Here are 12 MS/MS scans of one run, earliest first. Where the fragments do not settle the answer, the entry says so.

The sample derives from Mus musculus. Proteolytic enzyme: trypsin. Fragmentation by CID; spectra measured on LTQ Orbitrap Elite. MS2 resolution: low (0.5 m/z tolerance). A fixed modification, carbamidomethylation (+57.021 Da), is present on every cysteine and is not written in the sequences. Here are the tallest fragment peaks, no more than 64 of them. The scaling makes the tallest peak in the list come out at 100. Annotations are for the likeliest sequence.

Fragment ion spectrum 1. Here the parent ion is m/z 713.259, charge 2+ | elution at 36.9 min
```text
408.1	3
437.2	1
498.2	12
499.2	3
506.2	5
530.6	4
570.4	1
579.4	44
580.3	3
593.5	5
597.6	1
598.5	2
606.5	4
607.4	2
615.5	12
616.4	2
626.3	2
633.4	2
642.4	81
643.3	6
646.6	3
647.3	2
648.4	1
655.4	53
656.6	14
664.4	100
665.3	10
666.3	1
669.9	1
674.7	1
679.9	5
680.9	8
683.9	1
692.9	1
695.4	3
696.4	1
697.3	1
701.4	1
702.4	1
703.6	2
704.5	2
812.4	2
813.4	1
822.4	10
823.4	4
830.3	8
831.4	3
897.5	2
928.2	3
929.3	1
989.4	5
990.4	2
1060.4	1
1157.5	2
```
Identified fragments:
664.4 → precursor-H3PO4 2+
579.4 → y10 2+
498.2 → y4
822.4 → y7
830.3 → b8-H3PO4
506.2 → b5-H3PO4
989.4 → y8
823.4 → y7 isotope
831.4 → b8-H3PO4 isotope
928.2 → b8
499.2 → y4 isotope
1157.5 → y10
626.3 → y5
990.4 → y8 isotope
929.3 → b8 isotope
Best candidate: ST[Phospho]PAS[Phospho]PVQS[Phospho]PSK
Chance of being right: 50%
Other possibilities: S[Phospho]TPAS[Phospho]PVQS[Phospho]PSK - 30%; ST[Phospho]PAS[Phospho]PVQSPS[Phospho]K - 15%; S[Phospho]TPAS[Phospho]PVQSPS[Phospho]K - 5%
The site of the modification is ambiguous.

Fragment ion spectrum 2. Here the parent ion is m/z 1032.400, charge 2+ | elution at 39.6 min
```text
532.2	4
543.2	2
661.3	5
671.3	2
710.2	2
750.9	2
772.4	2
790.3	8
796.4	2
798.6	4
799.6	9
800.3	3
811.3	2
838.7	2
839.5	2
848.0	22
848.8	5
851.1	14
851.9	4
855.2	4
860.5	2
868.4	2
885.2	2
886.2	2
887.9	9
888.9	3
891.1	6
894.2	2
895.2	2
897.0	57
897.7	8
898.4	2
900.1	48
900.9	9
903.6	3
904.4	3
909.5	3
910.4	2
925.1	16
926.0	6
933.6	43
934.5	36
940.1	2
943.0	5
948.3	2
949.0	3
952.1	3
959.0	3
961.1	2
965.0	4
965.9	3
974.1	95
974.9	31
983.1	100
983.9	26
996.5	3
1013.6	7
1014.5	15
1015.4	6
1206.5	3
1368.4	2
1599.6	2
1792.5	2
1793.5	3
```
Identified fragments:
983.1 → precursor-H3PO4 2+
897.0 → y15 2+
900.1 → y7
848.0 → y15-H3PO4 2+
887.9 → y15-H2O 2+
900.9 → y7 isotope
799.6 → y14-H3PO4 2+ or y13 2+
996.5 → b10
1793.5 → y15 isotope
961.1 → y16 2+
1792.5 → y15
750.9 → y13-H3PO4 2+
1368.4 → y11
796.4 → b8
Best candidate: AAQPPTETAES[Phospho]S[Phospho]QAEEEK via the M+1 peak
Chance of being right: 50%
Other possibilities: AAQPPTET[Phospho]AES[Phospho]SQAEEEK via the M+1 peak - 5%; AAQPPTET[Phospho]AESS[Phospho]QAEEEK via the M+1 peak - 5%; something else - 40%
The site of the modification is ambiguous.

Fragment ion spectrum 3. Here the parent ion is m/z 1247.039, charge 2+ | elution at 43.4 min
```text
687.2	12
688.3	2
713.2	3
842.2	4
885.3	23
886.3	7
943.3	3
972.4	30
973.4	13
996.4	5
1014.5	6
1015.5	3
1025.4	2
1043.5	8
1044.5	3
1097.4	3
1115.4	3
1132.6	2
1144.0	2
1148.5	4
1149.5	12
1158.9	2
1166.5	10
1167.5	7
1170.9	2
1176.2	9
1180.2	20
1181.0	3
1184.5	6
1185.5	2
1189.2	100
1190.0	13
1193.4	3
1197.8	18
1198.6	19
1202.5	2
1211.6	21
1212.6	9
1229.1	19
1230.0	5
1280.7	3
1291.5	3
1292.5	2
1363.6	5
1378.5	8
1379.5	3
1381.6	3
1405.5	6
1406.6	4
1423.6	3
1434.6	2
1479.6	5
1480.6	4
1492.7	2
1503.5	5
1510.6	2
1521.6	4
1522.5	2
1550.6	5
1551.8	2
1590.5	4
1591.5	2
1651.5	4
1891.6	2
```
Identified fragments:
972.4 → y9
885.3 → y8
1211.6 → y12
973.4 → y9 isotope
1149.5 → y23-H3PO4 2+
687.2 → y6
1212.6 → y12 isotope
1043.5 → y10
1378.5 → y13
886.3 → y8 isotope
1184.5 → b12-H3PO4
996.4 → b10-H2O
1550.6 → y15
1503.5 → b15-H2O
1479.6 → y14
1590.5 → b16-H2O
1521.6 → b15
842.2 → b8
1480.6 → y14 isotope
1379.5 → b13
943.3 → b9
1381.6 → y14-H3PO4
1044.5 → y10 isotope
1423.6 → b15-H3PO4
713.2 → b7
1115.4 → b11
1185.5 → b12-H3PO4 isotope
1025.4 → y10-H2O
1510.6 → b16-H3PO4
1522.5 → b15 isotope
1551.8 → y15 isotope
688.3 → y6 isotope
Best candidate: PAAQSEEETATS[Phospho]PAASPTPQSAER
Chance of being right: 98%

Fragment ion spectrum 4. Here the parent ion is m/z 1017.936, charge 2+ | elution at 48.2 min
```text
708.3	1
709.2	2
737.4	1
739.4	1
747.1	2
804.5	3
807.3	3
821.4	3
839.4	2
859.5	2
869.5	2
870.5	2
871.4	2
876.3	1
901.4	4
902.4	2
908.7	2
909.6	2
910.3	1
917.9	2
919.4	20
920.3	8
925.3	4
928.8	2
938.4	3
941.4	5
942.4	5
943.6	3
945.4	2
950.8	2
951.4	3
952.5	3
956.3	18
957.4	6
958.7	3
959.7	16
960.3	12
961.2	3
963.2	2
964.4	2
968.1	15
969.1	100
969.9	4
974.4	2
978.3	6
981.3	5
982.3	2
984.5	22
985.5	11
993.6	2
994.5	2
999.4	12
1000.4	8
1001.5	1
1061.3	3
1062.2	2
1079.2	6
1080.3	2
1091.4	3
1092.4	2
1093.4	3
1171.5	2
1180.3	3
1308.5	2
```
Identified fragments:
969.1 → precursor-H3PO4 2+
956.3 → y10
1079.2 → b10
957.4 → y10 isotope
981.3 → b10-H3PO4
1061.3 → b10-H2O
1080.3 → b10 isotope
982.3 → b10-H3PO4 isotope
1062.2 → b10-H2O isotope
910.3 → b9-H3PO4
Best candidate: IS[Phospho]EDSN[Deamidated]HGSAPPSLASDAAK
Chance of being right: 55%
Other possibilities: something else - 45%

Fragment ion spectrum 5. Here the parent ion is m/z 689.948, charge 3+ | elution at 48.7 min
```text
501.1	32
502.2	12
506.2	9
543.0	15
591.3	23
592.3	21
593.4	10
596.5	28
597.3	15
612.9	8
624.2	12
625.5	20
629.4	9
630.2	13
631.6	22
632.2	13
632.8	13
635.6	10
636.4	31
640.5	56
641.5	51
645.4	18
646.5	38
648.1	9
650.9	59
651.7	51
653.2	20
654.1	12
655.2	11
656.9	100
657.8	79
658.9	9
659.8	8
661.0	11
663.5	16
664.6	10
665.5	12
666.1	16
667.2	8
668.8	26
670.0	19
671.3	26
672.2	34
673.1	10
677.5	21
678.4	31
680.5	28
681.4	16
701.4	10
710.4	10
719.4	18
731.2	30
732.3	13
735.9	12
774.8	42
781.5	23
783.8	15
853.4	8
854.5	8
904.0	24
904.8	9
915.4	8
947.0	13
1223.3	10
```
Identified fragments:
656.9 → precursor-H3PO4 3+
650.9 → y11 2+
774.8 → b14-H2O 2+
501.1 → y4
731.2 → y6
668.8 → b12 2+
781.5 → y13 2+
719.4 → b13 2+
666.1 → b6
732.3 → y6 isotope
947.0 → y16 2+
630.2 → y5
502.2 → y4 isotope
1223.3 → b11
701.4 → y12 2+
506.2 → b5
667.2 → b6 isotope
Best candidate: SSPAYCTSS[Phospho]SDITEPEQK via the M+1 peak
Chance of being right: 40%
Other possibilities: SSPAYCTS[Phospho]SSDITEPEQK via the M+1 peak - 20%; SSPAYCTSSS[Phospho]DITEPEQK via the M+1 peak - 20%; SSPAYCT[Phospho]SSSDITEPEQK via the M+1 peak - 10%
The site of the modification is ambiguous.

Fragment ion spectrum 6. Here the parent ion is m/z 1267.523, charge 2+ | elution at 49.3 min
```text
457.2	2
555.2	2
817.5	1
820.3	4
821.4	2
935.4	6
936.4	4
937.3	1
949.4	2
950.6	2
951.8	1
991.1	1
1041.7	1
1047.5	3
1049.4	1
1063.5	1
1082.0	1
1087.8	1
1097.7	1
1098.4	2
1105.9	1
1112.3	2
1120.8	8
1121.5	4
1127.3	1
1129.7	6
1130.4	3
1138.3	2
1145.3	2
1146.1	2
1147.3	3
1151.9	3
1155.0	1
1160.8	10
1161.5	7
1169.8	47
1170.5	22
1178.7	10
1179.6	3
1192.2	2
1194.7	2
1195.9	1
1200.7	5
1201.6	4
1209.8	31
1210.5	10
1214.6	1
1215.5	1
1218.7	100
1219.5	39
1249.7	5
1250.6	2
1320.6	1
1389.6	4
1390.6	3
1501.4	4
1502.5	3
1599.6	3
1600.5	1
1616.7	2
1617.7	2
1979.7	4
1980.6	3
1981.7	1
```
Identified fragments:
1218.7 → precursor-H3PO4 2+
935.4 → b9
1501.4 → y13-H3PO4
1389.6 → b14-H3PO4
936.4 → b9 isotope
820.3 → b8
1599.6 → y13
1502.5 → y13-H3PO4 isotope
1130.4 → b20 2+
1390.6 → b14-H3PO4 isotope
1047.5 → y8
555.2 → y4
1616.7 → y14-H3PO4
821.4 → b8 isotope
949.4 → y8-H3PO4
1617.7 → y14-H3PO4 isotope
457.2 → y4-H3PO4
1600.5 → y13 isotope
1320.6 → b13
1063.5 → b11
Best candidate: LQHTGPADDGATRS[Phospho]PS[Phospho]IDS[Phospho]IQK
Chance of being right: 95%

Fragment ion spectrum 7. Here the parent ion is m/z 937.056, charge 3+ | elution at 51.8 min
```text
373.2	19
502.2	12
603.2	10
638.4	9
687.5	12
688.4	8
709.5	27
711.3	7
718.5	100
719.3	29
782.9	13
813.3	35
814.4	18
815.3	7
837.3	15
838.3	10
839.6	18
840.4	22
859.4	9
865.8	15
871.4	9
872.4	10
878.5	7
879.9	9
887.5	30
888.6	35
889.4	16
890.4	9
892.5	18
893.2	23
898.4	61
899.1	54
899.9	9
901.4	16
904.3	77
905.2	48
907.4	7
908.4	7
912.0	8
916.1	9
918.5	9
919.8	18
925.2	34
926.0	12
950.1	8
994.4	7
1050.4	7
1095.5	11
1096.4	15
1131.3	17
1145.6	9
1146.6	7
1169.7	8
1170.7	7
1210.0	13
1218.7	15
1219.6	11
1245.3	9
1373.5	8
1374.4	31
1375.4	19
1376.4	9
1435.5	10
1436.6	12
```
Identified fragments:
718.5 → y12 2+
904.3 → precursor-H3PO4 3+
899.1 → y23 3+ or b16-H2O 2+
813.3 → y7
709.5 → y12-H2O 2+
840.4 → y14 2+ or y15-H3PO4 2+
373.2 → y3
814.4 → y7 isotope
1218.7 → b21 2+
782.9 → y13 2+
687.5 → b12 2+
502.2 → y4
1095.5 → y9
1435.5 → y12
603.2 → y5
638.4 → b12-H3PO4 2+
1373.5 → b12
1169.7 → b21-H3PO4 2+
994.4 → y8
Best candidate: ITNHEDGS[Phospho]PVNEPNETT[Phospho]PLTEPEK via the M+1 peak
Chance of being right: 50%
Other possibilities: IT[Phospho]NHEDGSPVNEPNETT[Phospho]PLTEPEK via the M+1 peak - 15%; IT[Phospho]N[Deamidated]HEDGSPVNEPNET[Phospho]TPLTEPEK - 15%; something else - 20%

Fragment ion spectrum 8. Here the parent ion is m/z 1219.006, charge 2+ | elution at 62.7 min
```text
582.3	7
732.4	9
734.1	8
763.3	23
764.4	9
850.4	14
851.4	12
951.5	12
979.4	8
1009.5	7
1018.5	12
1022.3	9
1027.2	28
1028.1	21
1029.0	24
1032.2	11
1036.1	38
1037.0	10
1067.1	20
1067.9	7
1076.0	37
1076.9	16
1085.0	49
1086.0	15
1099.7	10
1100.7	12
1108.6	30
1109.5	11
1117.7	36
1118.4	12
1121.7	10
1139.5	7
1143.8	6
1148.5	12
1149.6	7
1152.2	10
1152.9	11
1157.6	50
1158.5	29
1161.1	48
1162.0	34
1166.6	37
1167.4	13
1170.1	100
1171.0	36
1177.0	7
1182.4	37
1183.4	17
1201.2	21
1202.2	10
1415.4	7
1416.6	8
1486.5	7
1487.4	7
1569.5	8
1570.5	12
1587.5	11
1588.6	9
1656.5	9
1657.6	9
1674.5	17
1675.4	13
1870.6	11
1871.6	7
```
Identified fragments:
1170.1 → precursor-H3PO4 2+
1085.0 → b20 2+
1036.1 → b20-H3PO4 2+
1166.6 → b21 2+
1182.4 → b10-NH3
1117.7 → b21-H3PO4 2+
763.3 → y7
1674.5 → b15
1183.4 → b10-NH3 isotope
850.4 → y8
1675.4 → b15 isotope
951.5 → y9
1570.5 → b14-NH3
1587.5 → b14
1032.2 → b9
1870.6 → b17
1588.6 → b14 isotope
1022.3 → y10
1657.6 → b15-H2O isotope
732.4 → b6
764.4 → y7 isotope
1656.5 → b15-H2O
979.4 → b19-H3PO4 2+
1569.5 → b14-H2O
1486.5 → b13
1487.4 → b13 isotope
1871.6 → b17 isotope
1415.4 → b12
Best candidate: DKEETEGNES[Phospho]SEATSPVNAIYS
Chance of being right: 65%
Other possibilities: DKEETEGNESS[Phospho]EATSPVNAIYS - 25%; DKEET[Phospho]EGNESSEATSPVNAIYS - 5%
The site of the modification is ambiguous.

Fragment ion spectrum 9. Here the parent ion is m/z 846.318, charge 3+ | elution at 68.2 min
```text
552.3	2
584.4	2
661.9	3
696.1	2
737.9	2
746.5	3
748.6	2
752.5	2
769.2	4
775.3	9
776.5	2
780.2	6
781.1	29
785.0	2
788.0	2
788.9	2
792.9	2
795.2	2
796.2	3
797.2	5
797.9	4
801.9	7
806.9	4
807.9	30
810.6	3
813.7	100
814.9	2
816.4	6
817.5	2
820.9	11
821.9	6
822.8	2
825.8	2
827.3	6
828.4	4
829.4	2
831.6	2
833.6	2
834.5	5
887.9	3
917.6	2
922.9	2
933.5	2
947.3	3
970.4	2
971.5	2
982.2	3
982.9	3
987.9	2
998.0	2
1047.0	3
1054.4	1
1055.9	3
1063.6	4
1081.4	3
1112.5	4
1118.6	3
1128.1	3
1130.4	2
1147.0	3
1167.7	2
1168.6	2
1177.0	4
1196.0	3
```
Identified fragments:
813.7 → precursor-H3PO4 3+
775.3 → y12-H2O 2+
780.2 → y6
1112.5 → y17 2+
1063.6 → y17-H3PO4 2+
1177.0 → y18 2+
1147.0 → b19-H3PO4 2+
1128.1 → y18-H3PO4 2+
661.9 → b11 2+
1055.9 → y16 2+
1081.4 → b18-H3PO4 2+
1196.0 → b19 2+
947.3 → y7
Best candidate: IAELEEERS[Phospho]QGS[Phospho]TS[Phospho]NSDWMK
Chance of being right: 40%
Other possibilities: IAELEEERS[Phospho]QGS[Phospho]TSNS[Phospho]DWMK - 30%; IAELEEERS[Phospho]QGS[Phospho]T[Phospho]SNSDWMK - 10%; IAELEEERS[Phospho]QGST[Phospho]S[Phospho]NSDWMK - 5%; something else - 15%
The site of the modification is ambiguous.

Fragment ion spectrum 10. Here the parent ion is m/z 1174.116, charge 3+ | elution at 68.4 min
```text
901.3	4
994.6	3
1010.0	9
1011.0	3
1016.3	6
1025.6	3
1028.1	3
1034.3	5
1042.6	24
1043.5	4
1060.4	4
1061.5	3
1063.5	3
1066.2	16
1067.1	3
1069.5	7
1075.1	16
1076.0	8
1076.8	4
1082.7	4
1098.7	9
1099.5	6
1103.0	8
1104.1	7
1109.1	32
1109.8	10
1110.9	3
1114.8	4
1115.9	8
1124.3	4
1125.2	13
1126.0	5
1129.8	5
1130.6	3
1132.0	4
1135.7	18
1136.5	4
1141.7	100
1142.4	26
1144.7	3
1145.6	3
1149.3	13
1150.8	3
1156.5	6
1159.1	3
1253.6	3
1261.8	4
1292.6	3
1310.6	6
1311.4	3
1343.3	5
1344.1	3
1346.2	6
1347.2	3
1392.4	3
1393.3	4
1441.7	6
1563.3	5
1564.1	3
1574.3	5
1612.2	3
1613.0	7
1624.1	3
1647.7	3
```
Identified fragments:
1141.7 → precursor-H3PO4 3+
1042.6 → y26-H3PO4 3+ or y25 3+
1010.0 → y16 2+
1098.7 → y27 3+
1016.3 → y9
1441.7 → y23 2+
1261.8 → b21-H3PO4 2+
901.3 → y8
1292.6 → y11
1612.2 → y26 2+
1647.7 → y27 2+
994.6 → b9
Best candidate: LLAPEDVKQS[Phospho]PDEFCHS[Phospho]DFEDASQGS[Phospho]DTR
Chance of being right: 45%
Other possibilities: LLAPEDVKQS[Phospho]PDEFCHS[Phospho]DFEDAS[Phospho]QGSDTR - 25%; LLAPEDVKQS[Phospho]PDEFCHS[Phospho]DFEDASQGSDT[Phospho]R - 25%
The site of the modification is ambiguous.

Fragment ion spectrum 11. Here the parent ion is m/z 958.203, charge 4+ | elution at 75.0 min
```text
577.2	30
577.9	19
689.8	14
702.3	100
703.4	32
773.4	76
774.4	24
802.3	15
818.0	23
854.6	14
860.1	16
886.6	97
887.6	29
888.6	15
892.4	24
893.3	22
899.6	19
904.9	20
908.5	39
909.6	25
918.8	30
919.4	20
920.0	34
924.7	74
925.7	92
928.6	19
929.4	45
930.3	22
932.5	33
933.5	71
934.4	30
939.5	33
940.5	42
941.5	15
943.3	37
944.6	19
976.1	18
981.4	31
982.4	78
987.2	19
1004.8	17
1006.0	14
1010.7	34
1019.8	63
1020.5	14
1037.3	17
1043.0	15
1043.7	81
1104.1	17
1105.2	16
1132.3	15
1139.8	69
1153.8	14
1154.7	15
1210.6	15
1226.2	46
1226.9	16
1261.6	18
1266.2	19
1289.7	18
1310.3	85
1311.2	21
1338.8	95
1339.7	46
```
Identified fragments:
702.3 → y6
886.6 → y8
1338.8 → b24 2+
1310.3 → b23 2+
773.4 → y7
933.5 → precursor-H3PO4 4+
1139.8 → y31 3+
1019.8 → b28 3+
1226.2 → b21 2+
908.5 → b9-H3PO4
703.4 → y6 isotope
909.6 → b9-H3PO4 isotope
774.4 → y7 isotope
919.4 → b8
1289.7 → b24-H3PO4 2+
1210.6 → y12
1153.8 → y11
Best candidate: VEAIPNS[Phospho]KSEEETS[Phospho]PLVTHQNPAGPVAIAPELESK via the M+1 peak
Chance of being right: 35%
Other possibilities: VEAIPNSKS[Phospho]EEETS[Phospho]PLVTHQNPAGPVAIAPELESK via the M+1 peak - 20%; VEAIPNSKSEEET[Phospho]S[Phospho]PLVTHQNPAGPVAIAPELESK via the M+1 peak - 10%; VEAIPNSKSEEETS[Phospho]PLVT[Phospho]HQNPAGPVAIAPELESK via the M+1 peak - 5%; something else - 30%
The site of the modification is ambiguous.

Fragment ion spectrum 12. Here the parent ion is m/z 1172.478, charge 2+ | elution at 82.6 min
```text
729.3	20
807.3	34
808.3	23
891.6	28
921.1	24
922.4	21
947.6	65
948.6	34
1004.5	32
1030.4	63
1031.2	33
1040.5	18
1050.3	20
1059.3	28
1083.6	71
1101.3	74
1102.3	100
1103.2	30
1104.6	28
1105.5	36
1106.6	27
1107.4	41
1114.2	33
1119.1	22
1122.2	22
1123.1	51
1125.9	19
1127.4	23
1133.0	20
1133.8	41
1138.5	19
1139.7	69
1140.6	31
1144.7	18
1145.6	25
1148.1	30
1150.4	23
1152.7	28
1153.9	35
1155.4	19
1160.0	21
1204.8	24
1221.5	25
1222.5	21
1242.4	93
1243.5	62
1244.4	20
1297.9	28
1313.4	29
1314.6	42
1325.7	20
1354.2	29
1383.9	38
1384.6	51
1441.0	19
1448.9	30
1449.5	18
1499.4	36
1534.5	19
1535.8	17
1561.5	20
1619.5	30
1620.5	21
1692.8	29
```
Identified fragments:
1242.4 → y11
1101.3 → b11
1030.4 → b10
1243.5 → y11 isotope
1123.1 → precursor-H3PO4 2+
1031.2 → b10 isotope
1313.4 → y12
1145.6 → y10
1127.4 → y10-H2O
1561.5 → b15
1144.7 → y11-H3PO4
Best candidate: EPAEGNESSEAPS[Phospho]PVNAMNSFV via the M+1 peak
Chance of being right: 35%
Other possibilities: EPAEGNESSEAPS[Phospho]PVN[Deamidated]AMNSFV - 10%; EPAEGNESSEAPS[Phospho]PVNAMN[Deamidated]SFV - 10%; something else - 45%
A deamidated peptide is hard to tell from a heavier isotope of the unmodified one.